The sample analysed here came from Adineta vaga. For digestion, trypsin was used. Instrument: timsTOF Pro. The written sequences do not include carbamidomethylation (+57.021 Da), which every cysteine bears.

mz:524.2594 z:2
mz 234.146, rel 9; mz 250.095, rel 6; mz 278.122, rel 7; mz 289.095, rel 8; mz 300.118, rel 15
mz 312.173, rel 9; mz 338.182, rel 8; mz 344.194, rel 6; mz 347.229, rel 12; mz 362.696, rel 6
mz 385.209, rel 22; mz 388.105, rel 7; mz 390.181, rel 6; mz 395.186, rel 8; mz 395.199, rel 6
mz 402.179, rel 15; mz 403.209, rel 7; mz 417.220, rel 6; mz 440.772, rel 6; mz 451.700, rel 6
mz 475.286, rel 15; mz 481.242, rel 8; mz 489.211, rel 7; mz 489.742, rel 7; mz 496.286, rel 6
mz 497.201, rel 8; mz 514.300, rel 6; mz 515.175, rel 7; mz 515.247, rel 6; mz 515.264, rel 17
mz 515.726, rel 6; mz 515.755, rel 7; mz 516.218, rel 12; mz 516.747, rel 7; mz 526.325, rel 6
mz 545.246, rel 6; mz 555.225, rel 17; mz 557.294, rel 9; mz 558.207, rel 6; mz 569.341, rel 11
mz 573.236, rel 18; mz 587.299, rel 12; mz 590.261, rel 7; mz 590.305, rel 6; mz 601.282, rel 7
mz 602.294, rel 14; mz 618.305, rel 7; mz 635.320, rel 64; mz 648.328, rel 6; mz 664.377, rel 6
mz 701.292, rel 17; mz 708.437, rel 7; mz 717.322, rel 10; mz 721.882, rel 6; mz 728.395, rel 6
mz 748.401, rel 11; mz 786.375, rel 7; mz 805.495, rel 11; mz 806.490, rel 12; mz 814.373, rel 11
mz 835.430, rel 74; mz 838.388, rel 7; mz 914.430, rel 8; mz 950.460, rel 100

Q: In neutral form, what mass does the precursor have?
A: 1046.504 Da; that is (m/z − 1.00728) times 2.

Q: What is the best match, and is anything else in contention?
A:
- PDSLCQLSK	99%

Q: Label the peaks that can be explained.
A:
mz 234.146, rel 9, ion y(2); mz 250.095, rel 6, ion n/a; mz 278.122, rel 7, ion n/a; mz 289.095, rel 8, ion internal CQ; mz 300.118, rel 15, ion b(3)
mz 312.173, rel 9, ion n/a; mz 338.182, rel 8, ion n/a; mz 344.194, rel 6, ion n/a; mz 347.229, rel 12, ion y(3); mz 362.696, rel 6, ion n/a
mz 385.209, rel 22, ion n/a; mz 388.105, rel 7, ion n/a; mz 390.181, rel 6, ion n/a; mz 395.186, rel 8, ion n/a; mz 395.199, rel 6, ion b(4)-H2O
mz 402.179, rel 15, ion internal LCQ; mz 403.209, rel 7, ion n/a; mz 417.220, rel 6, ion n/a; mz 440.772, rel 6, ion n/a; mz 451.700, rel 6, ion n/a
mz 475.286, rel 15, ion y(4); mz 481.242, rel 8, ion n/a; mz 489.211, rel 7, ion internal SLCQ; mz 489.742, rel 7, ion n/a; mz 496.286, rel 6, ion n/a
mz 497.201, rel 8, ion n/a; mz 514.300, rel 6, ion n/a; mz 515.175, rel 7, ion n/a; mz 515.247, rel 6, ion prec-H2O 2+; mz 515.264, rel 17, ion internal LCQL
mz 515.726, rel 6, ion n/a; mz 515.755, rel 7, ion prec-NH3 2+; mz 516.218, rel 12, ion n/a; mz 516.747, rel 7, ion n/a; mz 526.325, rel 6, ion n/a
mz 545.246, rel 6, ion n/a; mz 555.225, rel 17, ion b(5)-H2O; mz 557.294, rel 9, ion n/a; mz 558.207, rel 6, ion n/a; mz 569.341, rel 11, ion n/a
mz 573.236, rel 18, ion b(5); mz 587.299, rel 12, ion n/a; mz 590.261, rel 7, ion n/a; mz 590.305, rel 6, ion n/a; mz 601.282, rel 7, ion n/a
mz 602.294, rel 14, ion n/a; mz 618.305, rel 7, ion n/a; mz 635.320, rel 64, ion y(5); mz 648.328, rel 6, ion n/a; mz 664.377, rel 6, ion n/a
mz 701.292, rel 17, ion b(6); mz 708.437, rel 7, ion n/a; mz 717.322, rel 10, ion n/a; mz 721.882, rel 6, ion n/a; mz 728.395, rel 6, ion n/a
mz 748.401, rel 11, ion y(6); mz 786.375, rel 7, ion n/a; mz 805.495, rel 11, ion n/a; mz 806.490, rel 12, ion n/a; mz 814.373, rel 11, ion b(7)
mz 835.430, rel 74, ion y(7); mz 838.388, rel 7, ion n/a; mz 914.430, rel 8, ion n/a; mz 950.460, rel 100, ion y(8)

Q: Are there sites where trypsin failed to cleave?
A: No.